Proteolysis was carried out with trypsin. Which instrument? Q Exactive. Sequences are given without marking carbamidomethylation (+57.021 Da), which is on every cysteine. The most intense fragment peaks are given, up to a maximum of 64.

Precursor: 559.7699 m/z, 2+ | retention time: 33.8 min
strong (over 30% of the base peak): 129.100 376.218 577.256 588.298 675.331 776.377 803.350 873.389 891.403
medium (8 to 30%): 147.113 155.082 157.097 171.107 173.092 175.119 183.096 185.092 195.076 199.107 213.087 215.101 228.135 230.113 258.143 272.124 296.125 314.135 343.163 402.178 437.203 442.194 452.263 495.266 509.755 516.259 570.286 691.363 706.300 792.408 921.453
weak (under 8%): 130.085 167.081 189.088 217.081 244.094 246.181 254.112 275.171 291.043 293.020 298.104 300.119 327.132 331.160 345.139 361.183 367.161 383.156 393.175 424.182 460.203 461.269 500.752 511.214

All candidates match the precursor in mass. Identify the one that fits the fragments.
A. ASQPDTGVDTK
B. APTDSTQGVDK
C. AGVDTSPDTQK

AGVDTSPDTQK, choice C.

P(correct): 99%
Labelled peaks:
y1-NH3	130.085
y1	147.113
int GV	157.097
int SP-H2O	167.081
int SP	185.092
int TS	189.088
int PD	213.087
int VD	215.101
int DT	217.081
b3	228.135
int TQ	230.113
y2-NH3	258.143
int GVD	272.124
y2	275.171
int PDT-H2O	296.125
int SPD	300.119
int PDT	314.135
int DTQ-H2O	327.132
b4	343.163
int DTQ	345.139
y3	376.218
y8-H2O(2+)	437.203
int PDTQ	442.194
y5-H2O	570.286
y5	588.298
y6	675.331
y7	776.377
y8-H2O	873.389
y8	891.403
Another precursor seems to contribute: EADPESEADR (2+, m/z 559.73): y1 175.119, y3 361.183, y5 577.256, y6 706.300, y7 803.350